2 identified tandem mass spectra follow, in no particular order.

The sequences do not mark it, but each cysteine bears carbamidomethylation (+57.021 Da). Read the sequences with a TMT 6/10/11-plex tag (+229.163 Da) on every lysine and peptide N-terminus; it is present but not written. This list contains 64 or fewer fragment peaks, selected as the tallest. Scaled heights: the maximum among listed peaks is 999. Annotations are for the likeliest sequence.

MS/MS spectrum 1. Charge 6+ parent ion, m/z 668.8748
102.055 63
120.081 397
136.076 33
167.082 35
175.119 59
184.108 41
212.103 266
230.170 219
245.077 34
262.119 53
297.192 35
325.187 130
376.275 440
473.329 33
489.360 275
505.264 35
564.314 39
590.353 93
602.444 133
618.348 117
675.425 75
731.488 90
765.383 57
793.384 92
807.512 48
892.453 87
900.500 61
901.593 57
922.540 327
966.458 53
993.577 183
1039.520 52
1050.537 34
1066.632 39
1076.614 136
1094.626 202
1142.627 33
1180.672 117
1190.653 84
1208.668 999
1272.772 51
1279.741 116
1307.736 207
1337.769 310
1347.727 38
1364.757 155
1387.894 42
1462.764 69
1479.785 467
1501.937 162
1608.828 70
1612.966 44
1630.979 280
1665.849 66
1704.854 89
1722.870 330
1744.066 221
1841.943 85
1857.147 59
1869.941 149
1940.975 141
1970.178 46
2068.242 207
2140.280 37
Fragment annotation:
  102.055 immonium E
  120.081 immonium F
  136.076 immonium Y
  184.108 int. PN-CO
  212.103 int. PN
  230.170 tag ion
  245.077 int. DE
  262.119 int. GGF
  325.187 int. PNI
  376.275 y1
  489.360 y2
  602.444 y3
  731.488 y4
  807.512 b3
  901.593 y6
  922.540 b4
  993.577 b5
  1066.632 a6
  1076.614 b6-H2O
  1094.626 b6
  1180.672 a7
  1190.653 b7-H2O
  1208.668 b7
  1279.741 a8
  1307.736 b8
  1347.727 b9-NH3
  1364.757 b9
  1387.894 y8
  1462.764 b10-NH3
  1479.785 b10
  1501.937 y9
  1608.828 b11
  1612.966 y10-H2O
  1630.979 y10
  1665.849 b12
  1704.854 b13-H2O
  1722.870 b13
  1744.066 y11
  1841.943 a14
  1857.147 y12
  1869.941 b14
  1940.975 b15
  2068.242 y14
Sequence: YGKDATNVGDEGGFAPNILENKEGLELLK
Est. probability: 0.99

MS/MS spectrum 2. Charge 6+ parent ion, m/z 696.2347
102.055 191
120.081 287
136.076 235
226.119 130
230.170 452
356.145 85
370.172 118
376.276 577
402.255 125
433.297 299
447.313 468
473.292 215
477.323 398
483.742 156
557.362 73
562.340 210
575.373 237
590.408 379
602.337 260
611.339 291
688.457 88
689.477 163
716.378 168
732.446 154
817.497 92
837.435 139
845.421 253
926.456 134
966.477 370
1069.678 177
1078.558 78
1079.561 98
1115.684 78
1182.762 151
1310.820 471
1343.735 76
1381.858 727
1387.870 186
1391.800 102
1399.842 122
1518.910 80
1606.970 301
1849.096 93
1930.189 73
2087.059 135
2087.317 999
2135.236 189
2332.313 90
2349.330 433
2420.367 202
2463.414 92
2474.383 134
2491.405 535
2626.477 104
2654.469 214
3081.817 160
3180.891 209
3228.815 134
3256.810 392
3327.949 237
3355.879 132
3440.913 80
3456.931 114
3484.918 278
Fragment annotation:
  102.055 immonium E
  120.081 immonium F
  136.076 immonium Y
  230.170 tag ion
  376.276 y1
  402.255 b2
  447.313 y2
  473.292 b3
  557.362 y3-H2O
  575.373 y3
  602.337 b4
  688.457 y4
  716.378 b5
  817.497 y5
  845.421 b6
  1387.870 y8
  1518.910 y9
  2135.236 b13
  2332.313 b15-NH3
  2349.330 b15
  2420.367 b16
  2463.414 a17
  2474.383 b17-NH3
  2491.405 b17
  2626.477 a18
  2654.469 b18
  3081.817 y19
  3180.891 y20
  3228.815 a21
  3256.810 b21
  3327.949 y21
  3355.879 b22
  3456.931 a23
  3484.918 b23
Sequence: TAAENEFVTLKKDVDAAYMNKVELQAK
Est. probability: 0.99

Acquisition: The biological material was derived from Homo sapiens. Digest: trypsin. Source instrument: Q Exactive HF-X. The software merged each recognised isotope cluster into one peak at charge 1.